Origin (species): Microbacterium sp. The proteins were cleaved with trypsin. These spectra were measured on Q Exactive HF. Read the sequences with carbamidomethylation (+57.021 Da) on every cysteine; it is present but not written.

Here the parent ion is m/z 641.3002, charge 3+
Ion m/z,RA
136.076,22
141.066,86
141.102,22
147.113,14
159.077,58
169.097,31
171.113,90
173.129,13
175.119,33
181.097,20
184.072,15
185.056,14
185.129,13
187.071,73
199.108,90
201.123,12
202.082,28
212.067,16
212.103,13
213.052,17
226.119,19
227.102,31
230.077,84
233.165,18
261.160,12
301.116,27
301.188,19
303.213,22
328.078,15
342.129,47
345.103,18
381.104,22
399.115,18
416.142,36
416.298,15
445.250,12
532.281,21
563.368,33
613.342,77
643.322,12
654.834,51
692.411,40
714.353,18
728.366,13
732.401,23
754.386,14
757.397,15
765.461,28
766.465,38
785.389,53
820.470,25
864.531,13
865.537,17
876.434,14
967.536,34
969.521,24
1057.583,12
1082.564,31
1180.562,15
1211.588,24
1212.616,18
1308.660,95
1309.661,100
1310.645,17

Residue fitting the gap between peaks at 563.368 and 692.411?
The spacing comes out at 129.043. That corresponds to glutamate (E), residue mass 129.043.

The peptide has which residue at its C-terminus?
Lysine, symbol K.

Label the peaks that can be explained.
147.113: y1 +K
303.213: y2 +R
416.298: y3 +L
563.368: y4 +F
692.411: y5 +E
820.470: y6 +Q
967.536: y7 +F
1082.564: y8 +D
1308.660: y10 +PE
654.834: y10^2
187.071: b2 +AD
301.116: b3 +N
416.142: b4 +D
399.115: b4-NH3
159.077: a2
342.129: internal PED
345.103: internal DND
1309.661: y10 isotope

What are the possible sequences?
ADNDPTPEDFQEFLRK, confident, 99%
Likely interfering peptide: IGRLPIDVPAGVTVSVNGR, charge 3, m/z 640.71; its peaks: b2 171.113, y1 175.119, y4 445.250, y5 532.281, y7 732.401, b7 765.461, b8 864.531